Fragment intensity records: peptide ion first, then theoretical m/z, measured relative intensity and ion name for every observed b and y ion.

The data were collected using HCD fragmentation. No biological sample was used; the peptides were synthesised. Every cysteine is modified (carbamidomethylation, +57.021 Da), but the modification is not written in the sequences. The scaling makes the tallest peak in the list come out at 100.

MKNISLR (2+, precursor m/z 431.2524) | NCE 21
175.119	3	y1
260.143	25	b2
288.203	1	y2
365.732	24	y6++
374.186	7	b3
375.235	13	y3
487.270	4	b4
488.319	14	y4
602.362	100	y5
730.457	11	y6

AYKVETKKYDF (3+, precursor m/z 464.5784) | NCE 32
166.086	100	y1
235.108	12	b2
281.113	18	y2
401.211	31	y6++
462.271	10	b4
474.779	8	b8++
515.266	28	y8++
556.311	17	b9++
572.271	33	y4
579.314	89	y9++
591.314	11	b5
613.824	11	b10++
660.845	42	y10++
700.366	19	y5
801.414	20	y6
930.457	31	y7
1029.525	33	y8

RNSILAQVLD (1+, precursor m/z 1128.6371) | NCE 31
271.151	11	b2
584.352	11	b5
655.389	19	b6
783.447	9	b7
882.516	18	b8
995.600	100	b9

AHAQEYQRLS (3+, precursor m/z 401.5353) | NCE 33
106.050	9	y1
110.071	8	Imm-H
209.103	77	b2
219.134	4	y2
280.140	44	b3
333.682	1	y5++
375.235	33	y3
408.199	33	b4
492.736	4	b8++
503.294	100	y4
537.242	32	b5
666.357	19	y5
700.305	1	b6
795.400	2	y6

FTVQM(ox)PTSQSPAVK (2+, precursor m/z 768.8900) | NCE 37
147.113	24	y1
246.181	23	y2
249.123	43	b2
317.218	6	y3
348.192	3	b3
414.271	100	y4
457.751	9	y9++
476.250	10	b4
501.303	35	y5
595.298	2	y11++
623.286	4	b5
629.362	9	y6
716.394	23	y7
817.441	13	y8
914.494	100	y9
1061.530	10	y10
1189.588	3	y11

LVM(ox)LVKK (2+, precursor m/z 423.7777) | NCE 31
147.113	27	y1
213.160	39	b2
275.208	36	y2
317.701	15	y5++
360.195	62	b3
367.236	27	y6++
374.276	15	y3
473.279	11	b4
487.360	23	y4
572.348	2	b5
634.396	100	y5
733.464	35	y6